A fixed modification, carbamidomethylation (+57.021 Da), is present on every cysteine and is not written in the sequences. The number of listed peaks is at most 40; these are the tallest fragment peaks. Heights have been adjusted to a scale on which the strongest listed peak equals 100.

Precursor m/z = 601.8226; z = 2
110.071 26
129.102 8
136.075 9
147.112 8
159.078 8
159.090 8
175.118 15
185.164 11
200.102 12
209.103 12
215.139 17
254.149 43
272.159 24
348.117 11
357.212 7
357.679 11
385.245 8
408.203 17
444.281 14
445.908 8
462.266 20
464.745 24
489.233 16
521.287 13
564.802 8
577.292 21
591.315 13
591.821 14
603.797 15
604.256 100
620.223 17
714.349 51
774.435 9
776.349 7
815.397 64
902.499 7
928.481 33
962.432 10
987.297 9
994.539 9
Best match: HADILLETYK
Assignment confidence: long shot, 20%
Also possible: AVFPSIVGCPR [long shot, 10%]
Measured neutral mass: 1201.631 Da
Marked peaks (best match): y1 147.112 | y8 994.539 | b2 209.103 | y1-H2O 129.102 | Imm-H 110.071 | Imm-Y 136.075

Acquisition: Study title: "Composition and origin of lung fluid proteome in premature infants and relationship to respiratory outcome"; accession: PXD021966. Source organism: Homo sapiens. Global proteomics of tracheal aspirate and plasma from intubated extremely premature infants with lung injury, to find the composition and origin of lung fluid proteins and candidate biomarkers of later respiratory outcome. This deposit contains tracheal aspirate and plasma runs from different infants. Recorded for this sample: material: tracheal aspirate; clinical group: intubated premature infant with lung injury. Digestion: trypsin. Instrument: Q Exactive (fragmentation by HCD).